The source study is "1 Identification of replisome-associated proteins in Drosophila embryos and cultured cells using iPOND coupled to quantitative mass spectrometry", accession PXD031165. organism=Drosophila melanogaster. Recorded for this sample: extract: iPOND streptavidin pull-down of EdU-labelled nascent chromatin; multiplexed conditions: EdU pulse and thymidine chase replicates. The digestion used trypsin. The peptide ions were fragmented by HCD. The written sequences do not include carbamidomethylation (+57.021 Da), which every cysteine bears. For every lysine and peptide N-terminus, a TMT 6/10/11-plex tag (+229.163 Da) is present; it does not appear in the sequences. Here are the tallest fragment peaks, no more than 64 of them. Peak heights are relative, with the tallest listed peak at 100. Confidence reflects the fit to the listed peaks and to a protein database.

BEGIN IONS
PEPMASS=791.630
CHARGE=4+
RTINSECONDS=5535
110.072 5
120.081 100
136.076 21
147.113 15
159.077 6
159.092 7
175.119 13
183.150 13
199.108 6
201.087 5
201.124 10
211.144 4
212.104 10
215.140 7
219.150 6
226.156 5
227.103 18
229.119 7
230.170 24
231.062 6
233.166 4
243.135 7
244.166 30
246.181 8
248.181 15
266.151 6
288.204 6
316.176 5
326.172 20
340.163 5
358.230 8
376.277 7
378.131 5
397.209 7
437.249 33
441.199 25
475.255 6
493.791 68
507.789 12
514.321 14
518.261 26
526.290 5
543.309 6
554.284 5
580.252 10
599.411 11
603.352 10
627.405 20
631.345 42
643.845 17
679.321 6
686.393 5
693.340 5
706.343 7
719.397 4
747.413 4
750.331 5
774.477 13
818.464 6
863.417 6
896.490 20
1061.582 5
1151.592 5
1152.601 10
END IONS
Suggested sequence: GIGGIFFDDIDSPNQEAAFNFVSSCAR
Match confidence: highly likely, 90%
Formula: C137[13C]4H208N35[15N]O45S
Explained intensity: 27%
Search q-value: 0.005
Residues the ladder does not order: G1-G4, F7-D9, I10-F21, S23-A26
Fragment matches: 175.12 = y1, 580.25 = y5, 679.32 = y6, 340.16 = y6^2, 514.32 = b4, 627.41 = b5, 774.48 = b6, 1151.59 = b9, 599.41 = a5, 378.13 = internal FDD, 120.08 = Imm-F, 230.17 = tag ion